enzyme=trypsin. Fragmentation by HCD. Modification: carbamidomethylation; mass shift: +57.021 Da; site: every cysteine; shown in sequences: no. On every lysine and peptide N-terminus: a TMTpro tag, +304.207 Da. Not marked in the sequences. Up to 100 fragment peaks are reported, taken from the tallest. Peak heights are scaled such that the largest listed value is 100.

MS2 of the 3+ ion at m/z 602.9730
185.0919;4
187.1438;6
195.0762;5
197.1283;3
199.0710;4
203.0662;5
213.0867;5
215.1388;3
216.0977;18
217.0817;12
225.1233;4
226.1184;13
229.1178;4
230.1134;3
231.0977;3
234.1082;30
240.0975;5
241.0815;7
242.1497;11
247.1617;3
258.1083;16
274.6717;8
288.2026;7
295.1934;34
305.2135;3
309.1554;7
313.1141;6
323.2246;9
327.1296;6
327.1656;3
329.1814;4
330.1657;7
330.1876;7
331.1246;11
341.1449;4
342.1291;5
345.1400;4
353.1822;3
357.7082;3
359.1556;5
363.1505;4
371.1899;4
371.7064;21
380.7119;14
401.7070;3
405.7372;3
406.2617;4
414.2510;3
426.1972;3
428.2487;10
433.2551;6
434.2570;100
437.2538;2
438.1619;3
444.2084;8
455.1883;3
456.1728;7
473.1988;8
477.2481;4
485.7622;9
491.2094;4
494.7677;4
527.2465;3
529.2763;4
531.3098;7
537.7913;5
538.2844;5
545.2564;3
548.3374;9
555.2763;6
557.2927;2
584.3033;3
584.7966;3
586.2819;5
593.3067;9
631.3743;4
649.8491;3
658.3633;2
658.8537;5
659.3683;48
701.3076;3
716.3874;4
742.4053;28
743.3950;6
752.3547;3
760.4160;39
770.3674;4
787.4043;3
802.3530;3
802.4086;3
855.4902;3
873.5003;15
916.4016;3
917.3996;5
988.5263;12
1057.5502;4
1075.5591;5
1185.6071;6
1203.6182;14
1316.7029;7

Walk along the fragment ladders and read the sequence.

The precursor appears at m/z 602.9730 with charge 3+; its neutral mass is 1805.897 Da.

y series read C-terminus first; origin at water plus a proton (19.018):
y2 234.1082: +215.0904 = perhaps N + T, or Q + S (order unknown)
y3 363.1505: +129.0423 = E
y4 491.2094: +128.0589 = Q
MH+ exceeds the last y ion by 1315.70, corresponding to unidentified residues

The b ions, taken from the N-terminus, build up from a proton (1.007):
b1 434.2570: +433.2497 = E with the terminal +304.21
b2 531.3098: +97.0528 = P
b3 659.3683: +128.0585 = Q
b4 760.4160: +101.0477 = T
b5 873.5003: +113.0843 = L/I
b6 988.5263: +115.0260 = D
b7 1075.5591: +87.0328 = S
b8 1203.6182: +128.0591 = Q
b9 1316.7029: +113.0847 = L/I

Together the steps give EPQTLDSQLQE<215.0904>, with each open stretch written as its mass. Leu and Ile weigh the same, so both are written L.

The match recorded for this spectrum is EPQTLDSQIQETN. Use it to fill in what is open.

The gap of 215.0904 is TN, calculated 215.091.
Total: 1805.897 Da calculated, 1805.897 Da from the precursor.

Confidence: firm
Matched peaks:
m/z 434.2570: b1
m/z 659.3683: b3
m/z 760.4160: b4
m/z 234.1082: y2
m/z 742.4053: b4-H2O
m/z 216.0977: y2-H2O
m/z 258.1083: internal QE
m/z 873.5003: b5
m/z 1203.6182: b8
m/z 226.1184: internal PQ
m/z 217.0817: y2-NH3
m/z 988.5263: b6
m/z 331.1246: internal DSQ
m/z 242.1497: internal QI
m/z 473.1988: y4-H2O
m/z 444.2084: internal LDSQ
m/z 531.3098: b2
m/z 309.1554: internal PQT-H2O
m/z 330.1657: internal TLD
m/z 1316.7029: b9
m/z 187.1438: internal TL-CO
m/z 1185.6071: b8-H2O
m/z 313.1141: internal DSQ-H2O
m/z 555.2763: internal PQTLD
m/z 743.3950: b4-NH3
m/z 213.0867: internal ET-H2O
m/z 359.1556: internal QET
m/z 203.0662: internal DS
m/z 1075.5591: b7
m/z 586.2819: y5-H2O
m/z 240.0975: internal QE-H2O
m/z 229.1178: internal LD
m/z 341.1449: internal QET-H2O
m/z 491.2094: y4
m/z 631.3743: a3
m/z 406.2617: a1
m/z 345.1400: y3-H2O
m/z 371.1899: internal IQE
m/z 1057.5502: b7-H2O
m/z 363.1505: y3
m/z 329.1814: internal SQI
m/z 215.1388: internal TL
m/z 855.4902: b5-H2O
m/z 305.2135: intact tag
m/z 231.0977: internal ET
m/z 916.4016: y8-H2O
m/z 197.1283: internal TL-H2O
m/z 353.1822: internal IQE-H2O
m/z 327.1656: internal PQT
m/z 802.3530: y7-NH3
m/z 230.1134: internal QT